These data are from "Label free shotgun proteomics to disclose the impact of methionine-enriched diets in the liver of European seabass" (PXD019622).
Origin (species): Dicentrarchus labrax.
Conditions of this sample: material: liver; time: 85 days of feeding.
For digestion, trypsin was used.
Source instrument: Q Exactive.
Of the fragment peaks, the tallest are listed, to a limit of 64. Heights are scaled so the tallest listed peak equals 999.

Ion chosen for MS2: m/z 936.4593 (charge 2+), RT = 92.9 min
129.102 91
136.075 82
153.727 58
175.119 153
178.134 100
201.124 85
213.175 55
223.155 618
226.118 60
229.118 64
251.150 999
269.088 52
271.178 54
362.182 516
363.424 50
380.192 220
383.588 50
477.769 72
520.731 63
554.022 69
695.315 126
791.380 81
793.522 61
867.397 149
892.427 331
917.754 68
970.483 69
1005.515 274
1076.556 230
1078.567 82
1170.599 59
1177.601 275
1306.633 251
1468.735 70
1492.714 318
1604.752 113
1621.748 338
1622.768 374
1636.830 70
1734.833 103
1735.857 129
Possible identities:
1) HLEWETAITNTAGC(cam)LR (confidence 0.65)
2) HLEWETALTNTAGC(cam)LR (confidence 0.35)
Leucine and isoleucine cannot be told apart here.
Measured neutral mass: 1870.904 Da
Assigned peaks for the leading candidate: 175.119: y1 | 223.155: a2 | 251.150: b2 | 271.178: y2-NH3 | 362.182: b3-H2O | 380.192: b3 | 695.315: b5 | 791.380: y7 | 867.397: b7 | 892.427: y8 | 1005.515: y9 | 1076.556: y10 | 1177.601: y11 | 1306.633: y12 | 1492.714: y13 | 1604.752: y14-NH3 | 1621.748: y14 | 1734.833: y15